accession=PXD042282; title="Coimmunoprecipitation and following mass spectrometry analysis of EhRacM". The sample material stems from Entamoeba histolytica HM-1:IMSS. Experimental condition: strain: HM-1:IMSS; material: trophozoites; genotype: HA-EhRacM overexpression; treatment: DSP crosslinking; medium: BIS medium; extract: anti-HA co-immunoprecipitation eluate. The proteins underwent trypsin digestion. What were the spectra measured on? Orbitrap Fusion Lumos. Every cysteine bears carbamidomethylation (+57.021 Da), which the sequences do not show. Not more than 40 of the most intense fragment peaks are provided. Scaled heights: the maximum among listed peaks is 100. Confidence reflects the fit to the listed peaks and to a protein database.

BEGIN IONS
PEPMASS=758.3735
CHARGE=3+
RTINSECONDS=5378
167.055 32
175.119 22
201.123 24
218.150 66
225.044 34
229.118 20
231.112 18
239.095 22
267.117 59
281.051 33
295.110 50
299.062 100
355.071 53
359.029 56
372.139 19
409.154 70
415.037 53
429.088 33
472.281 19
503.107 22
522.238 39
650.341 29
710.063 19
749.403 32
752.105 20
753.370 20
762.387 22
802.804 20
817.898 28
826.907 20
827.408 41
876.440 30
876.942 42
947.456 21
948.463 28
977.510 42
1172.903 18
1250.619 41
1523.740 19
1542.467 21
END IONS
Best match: M(+15.99)FNIVESSVGDVLKEFEDAK (confidence 90%)
Modifications: oxidation on M1; Formula: C100H157N23O35S; Mass error: +2.4 ppm; Cleavages seen: 7 of 19; Measured neutral mass: 2272.099 Da; Order not shown by the fragments: M1-F2, S7-V9, G10-D18, A19-K20
Fragment ions: y2-NH3+ 201.12 | y2+ 218.15 | b2-CH4SO+ 231.11 | a2+ 267.12 | b2+ 295.11 | b3+ 409.15 | b4+ 522.24 | y14-H2O++ 753.37 | y14++ 762.39 | y15-H2O++ 817.90 | y15++ 826.91 | y16++ 876.44 | y16++ isotope 876.94 | y11+ 1250.62 | y14+ 1523.74